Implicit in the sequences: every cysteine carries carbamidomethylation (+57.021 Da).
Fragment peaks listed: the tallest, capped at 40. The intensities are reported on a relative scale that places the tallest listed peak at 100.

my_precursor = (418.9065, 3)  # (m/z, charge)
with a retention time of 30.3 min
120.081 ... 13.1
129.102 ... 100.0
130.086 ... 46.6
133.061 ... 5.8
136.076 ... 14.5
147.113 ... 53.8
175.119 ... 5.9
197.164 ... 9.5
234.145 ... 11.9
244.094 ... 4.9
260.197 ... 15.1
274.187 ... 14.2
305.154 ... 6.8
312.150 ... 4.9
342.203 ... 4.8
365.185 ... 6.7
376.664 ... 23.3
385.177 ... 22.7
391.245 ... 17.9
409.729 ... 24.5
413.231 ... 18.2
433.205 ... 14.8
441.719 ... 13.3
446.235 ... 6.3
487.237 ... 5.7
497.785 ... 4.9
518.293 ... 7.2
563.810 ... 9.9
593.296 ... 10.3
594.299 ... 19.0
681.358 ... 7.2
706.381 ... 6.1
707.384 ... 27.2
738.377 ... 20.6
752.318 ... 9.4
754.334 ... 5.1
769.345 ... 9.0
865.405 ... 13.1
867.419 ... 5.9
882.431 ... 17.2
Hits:
1. (pyro)-QREDEKIILK | 90%
Chemical formula: C55H95N15O18
Precursor mass error: -0.2 ppm
Bond coverage: 4 of 9
Taxon: Dicentrarchus labrax
Order taken from the database: Q1-K6
Peak labels: y1-H2O (129.102) | y1-NH3 (130.086) | y1 (147.113) | y2 (260.197) | b6-NH3++ (376.664) | b6++ (385.177) | parent-NH3+++ (413.231) | b7-NH3++ (433.205) | b7++ (441.719) | b6-NH3 (752.318) | b6 (769.345) | b7-NH3 (865.405) | b7 (882.431)

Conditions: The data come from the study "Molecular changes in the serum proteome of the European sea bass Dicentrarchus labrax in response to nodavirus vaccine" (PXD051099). Source organism: Dicentrarchus labrax. Serum proteins run briefly into SDS-PAGE, excised as a single band, trypsin digested; peptides separated by reverse-phase nanoLC (Vanquish Neo) and analysed label-free on an Orbitrap Exploris 480. Conditions of this sample: material: blood serum. Digestion of the proteins employed trypsin. Instrument of acquisition: Orbitrap Exploris 480.